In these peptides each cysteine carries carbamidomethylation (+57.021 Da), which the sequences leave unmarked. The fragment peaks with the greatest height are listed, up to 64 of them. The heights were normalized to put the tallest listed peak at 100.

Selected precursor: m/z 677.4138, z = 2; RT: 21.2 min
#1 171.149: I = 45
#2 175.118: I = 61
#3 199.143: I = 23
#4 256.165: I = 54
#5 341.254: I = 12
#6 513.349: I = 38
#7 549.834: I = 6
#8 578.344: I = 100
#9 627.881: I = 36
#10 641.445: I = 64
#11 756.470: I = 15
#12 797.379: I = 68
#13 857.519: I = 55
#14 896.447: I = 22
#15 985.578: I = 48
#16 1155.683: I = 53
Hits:
- VVGLQTDKPLKR	0.99
PTMs: none; Precursor error: -0.7 ppm; Cleavages seen: 9 of 11; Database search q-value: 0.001; Precursor neutral mass: 1352.813 Da; Residues the ladder does not order: P9-K11
Ions assigned: y10 2+ = 578.344 | y5 = 641.445 | y1 = 175.118 | y7 = 857.519 | b3 = 256.165 | y10 = 1155.683 | y8 = 985.578 | a2 = 171.149 | y4 = 513.349 | y11 2+ = 627.881 | b2 = 199.143 | y6 = 756.470 | y9 2+ = 549.834

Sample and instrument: Proteins were cut into peptides with trypsin. Instrument | Q Exactive HF.